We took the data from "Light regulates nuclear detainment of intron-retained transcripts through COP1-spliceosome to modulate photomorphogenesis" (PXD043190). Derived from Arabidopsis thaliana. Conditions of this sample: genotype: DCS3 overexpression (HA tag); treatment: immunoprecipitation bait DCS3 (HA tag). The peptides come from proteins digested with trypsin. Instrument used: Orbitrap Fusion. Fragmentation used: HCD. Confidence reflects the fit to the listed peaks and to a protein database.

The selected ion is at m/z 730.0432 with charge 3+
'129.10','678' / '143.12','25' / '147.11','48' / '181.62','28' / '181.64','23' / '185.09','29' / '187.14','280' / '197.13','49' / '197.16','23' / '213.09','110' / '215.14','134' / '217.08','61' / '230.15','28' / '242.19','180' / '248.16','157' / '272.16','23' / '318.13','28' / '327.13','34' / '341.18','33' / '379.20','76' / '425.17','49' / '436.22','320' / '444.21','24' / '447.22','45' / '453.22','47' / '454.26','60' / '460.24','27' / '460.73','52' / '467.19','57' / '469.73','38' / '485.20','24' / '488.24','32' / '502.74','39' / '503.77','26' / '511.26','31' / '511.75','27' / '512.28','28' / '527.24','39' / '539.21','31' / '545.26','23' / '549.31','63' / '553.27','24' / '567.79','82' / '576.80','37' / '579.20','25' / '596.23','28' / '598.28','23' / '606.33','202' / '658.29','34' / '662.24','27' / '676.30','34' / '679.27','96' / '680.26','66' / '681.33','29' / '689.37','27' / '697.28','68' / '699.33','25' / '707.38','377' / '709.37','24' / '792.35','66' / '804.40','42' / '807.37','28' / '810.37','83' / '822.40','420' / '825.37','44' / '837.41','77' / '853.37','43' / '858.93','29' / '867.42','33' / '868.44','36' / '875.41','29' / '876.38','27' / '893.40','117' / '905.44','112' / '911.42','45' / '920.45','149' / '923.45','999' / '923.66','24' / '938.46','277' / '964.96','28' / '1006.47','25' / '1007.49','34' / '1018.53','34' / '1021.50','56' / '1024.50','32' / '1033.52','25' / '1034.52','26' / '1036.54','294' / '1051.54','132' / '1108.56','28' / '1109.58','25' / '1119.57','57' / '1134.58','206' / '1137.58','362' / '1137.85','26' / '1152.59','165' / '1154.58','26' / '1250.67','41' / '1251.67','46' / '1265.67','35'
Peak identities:
* 147.11 = y1 +K
* 248.16 = y2 +T
* 379.20 = y3 +M
* 436.22 = y4 +G
* 549.31 = y5 +I
* 606.33 = y6 +G
* 707.38 = y7 +T
* 822.40 = y8 +D
* 923.45 = y9 +T
* 1036.54 = y10 +I
* 1137.58 = y11 +T
* 1250.67 = y12 +I
* 242.19 = b2 +IK
* 454.26 = b4 +PD
* 837.41 = b8
* 938.46 = b9 +T
* 469.73 = b9++
* 1051.54 = b10 +I
* 1152.59 = b11 +T
* 576.80 = b11++
* 1265.67 = b12 +I
* 129.10 = y1-H2O
* 230.15 = y2-H2O
* 689.37 = y7-H2O
* 804.40 = y8-H2O
* 905.44 = y9-H2O
* 453.22 = y9-H2O++
* 1018.53 = y10-H2O
* 1119.57 = y11-H2O
* 858.93 = y17-H2O++
* 964.96 = y19-H2O++
* 920.45 = b9-H2O
* 460.73 = b9-H2O++
* 1034.52 = b10-NH3
* 1134.58 = b11-H2O
* 567.79 = b11-H2O++
* 868.44 = b17-NH3++
* 185.09 = internal-PD-CO
* 187.14 = internal-TI-CO
* 197.13 = internal-TI-H2O
* 213.09 = internal-PD
* 215.14 = internal-TI
* 217.08 = internal-TD
* 272.16 = internal-GTI
* 318.13 = internal-TDT
* 327.13 = internal-PDN
* 341.18 = internal-KPD
* 425.17 = internal-PDPD
* 485.20 = internal-PDNGT
* 539.21 = internal-PDPDN
* 596.23 = internal-PDPDNG
* 598.28 = internal-PDNGTI
* 1251.67 = y12 isotope
Sequence: IKPDPDNGTITITDTGIGMTK
Probability correct: 99%
Formula: C93H158N24O34S | Error: -0.7 ppm | Backbone bonds with an ion: 15 of 20 | Neutral mass: 2187.108 Da | Stretches of unproven order: I1-K2, P3-D4, P5-G8